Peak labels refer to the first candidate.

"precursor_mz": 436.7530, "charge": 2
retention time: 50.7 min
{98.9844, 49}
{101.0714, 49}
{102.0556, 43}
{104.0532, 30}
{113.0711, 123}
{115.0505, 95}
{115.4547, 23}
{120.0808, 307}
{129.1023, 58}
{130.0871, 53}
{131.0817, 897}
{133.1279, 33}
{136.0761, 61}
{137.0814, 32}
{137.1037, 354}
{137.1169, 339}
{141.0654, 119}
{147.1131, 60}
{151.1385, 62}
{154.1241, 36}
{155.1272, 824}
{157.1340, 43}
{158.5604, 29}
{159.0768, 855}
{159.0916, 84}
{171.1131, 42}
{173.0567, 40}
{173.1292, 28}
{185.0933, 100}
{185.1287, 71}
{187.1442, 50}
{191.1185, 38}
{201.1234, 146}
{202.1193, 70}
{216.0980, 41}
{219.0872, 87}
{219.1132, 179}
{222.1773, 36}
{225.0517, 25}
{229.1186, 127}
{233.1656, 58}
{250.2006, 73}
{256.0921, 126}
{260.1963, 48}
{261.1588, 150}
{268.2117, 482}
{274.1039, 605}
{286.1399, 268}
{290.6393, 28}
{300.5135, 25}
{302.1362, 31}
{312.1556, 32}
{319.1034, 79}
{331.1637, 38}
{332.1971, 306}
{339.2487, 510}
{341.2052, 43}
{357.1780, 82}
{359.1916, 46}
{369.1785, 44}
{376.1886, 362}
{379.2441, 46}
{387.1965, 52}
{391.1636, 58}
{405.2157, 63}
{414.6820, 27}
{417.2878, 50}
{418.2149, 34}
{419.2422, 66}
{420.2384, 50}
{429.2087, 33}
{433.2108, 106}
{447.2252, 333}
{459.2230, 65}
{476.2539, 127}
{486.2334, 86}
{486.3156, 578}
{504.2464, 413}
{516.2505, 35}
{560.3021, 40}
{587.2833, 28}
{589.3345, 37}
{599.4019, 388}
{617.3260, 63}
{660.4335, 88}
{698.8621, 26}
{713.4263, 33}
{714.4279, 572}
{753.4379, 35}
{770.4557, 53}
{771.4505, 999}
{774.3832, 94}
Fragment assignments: 120.08 -> immonium F, 131.08 -> a2, 137.12 -> y1-H2O, 141.07 -> b2-H2O, 155.13 -> y1, 157.13 -> int AI-CO, 159.08 -> b2, 173.06 -> int GD, 185.13 -> int AI, 191.12 -> int FA-CO, 201.12 -> int DL-CO, 219.11 -> int FA, 229.12 -> int DL, 233.17 -> int LF-CO, 250.20 -> y2-H2O, 256.09 -> b3-H2O, 261.16 -> int LF, 268.21 -> y2, 274.10 -> b3, 286.14 -> int GDL, 332.20 -> int LFA, 339.25 -> y3, 369.18 -> b4-H2O, 376.19 -> int DLF, 433.21 -> int GDLF, 447.23 -> int DLFA, 486.32 -> y4, 516.25 -> b5-H2O, 587.28 -> b6-H2O, 599.40 -> y5, 714.43 -> y6, 753.44 -> y7-H2O, 771.45 -> y7
Best hit: TGDLFAIK(+8.01)
ID confidence: confident
PTMs: a heavy SILAC label on K8
Elemental formula: C34[13C]6H65N7[15N]2O12
Precursor error: +2.3 ppm
Share of listed intensity explained: 73%
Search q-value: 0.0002
Species: Homo sapiens
Stretches of unproven order: none

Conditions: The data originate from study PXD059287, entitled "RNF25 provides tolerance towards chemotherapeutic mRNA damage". Derived from Homo sapiens. Proteolysis was carried out with trypsin. Instrument: Q Exactive Plus; fragmentation: HCD.